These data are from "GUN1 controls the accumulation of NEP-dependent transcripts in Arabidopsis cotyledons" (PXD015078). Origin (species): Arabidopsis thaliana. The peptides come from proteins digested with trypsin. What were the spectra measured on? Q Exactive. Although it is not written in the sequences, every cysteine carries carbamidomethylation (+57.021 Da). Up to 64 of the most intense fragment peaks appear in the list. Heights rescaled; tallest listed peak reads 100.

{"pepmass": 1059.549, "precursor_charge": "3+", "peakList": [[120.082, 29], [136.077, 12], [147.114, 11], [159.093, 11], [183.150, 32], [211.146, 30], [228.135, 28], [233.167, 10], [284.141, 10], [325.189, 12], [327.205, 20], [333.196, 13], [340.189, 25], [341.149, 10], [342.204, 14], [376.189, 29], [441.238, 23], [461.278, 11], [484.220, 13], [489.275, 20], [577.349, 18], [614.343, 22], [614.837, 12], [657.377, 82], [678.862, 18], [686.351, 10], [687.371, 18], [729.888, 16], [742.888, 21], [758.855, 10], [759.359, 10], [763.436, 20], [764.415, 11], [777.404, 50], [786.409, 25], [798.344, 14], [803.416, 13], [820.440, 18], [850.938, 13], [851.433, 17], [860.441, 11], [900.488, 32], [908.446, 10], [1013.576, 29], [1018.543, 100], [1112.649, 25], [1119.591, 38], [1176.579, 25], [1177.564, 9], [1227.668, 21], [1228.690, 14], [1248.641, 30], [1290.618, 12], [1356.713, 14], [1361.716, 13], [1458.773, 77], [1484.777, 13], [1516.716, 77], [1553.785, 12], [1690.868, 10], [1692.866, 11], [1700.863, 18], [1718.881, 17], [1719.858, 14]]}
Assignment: LNVLHWHIVDEQSFPLETPTYPNLWK, probability 0.99
Modifications: none
Elemental formula: C151H218N36O40
Cleavages seen: 20 of 25
Source protein: Beta-hexosaminidase 1 (HEXO1, A7WM73)
Protein positions: 216-241
Protein's organism: Arabidopsis thaliana
Neutral mass: 3175.625 Da
Order not shown by the fragments: L1-N2, L4-H5, P19-T20, P22-L24
Interpreted peaks:
147.114	y1
333.196	y2
657.377	y5
820.440	y6
1018.543	y8
1119.591	y9
1248.641	y10
1361.716	y11
1458.773	y12
729.888	y12^2
803.416	y13^2
1692.866	y14
228.135	b2
327.205	b3
577.349	b5
763.436	b6
900.488	b7
1013.576	b8
1112.649	b9
1227.668	b10
614.343	b10^2
1356.713	b11
678.862	b11^2
1484.777	b12
742.888	b12^2
786.409	b13^2
1718.881	b14
1553.785	b13-H2O
777.404	b13-H2O^2
1700.863	b14-H2O
850.938	b14-H2O^2
851.433	b14-NH3^2
183.150	PL-CO internal
211.146	PL internal
325.189	PNL internal
340.189	PLE internal
441.238	PLET internal
686.351	PTYPNL internal
120.082	immonium F
136.077	immonium Y
159.093	immonium W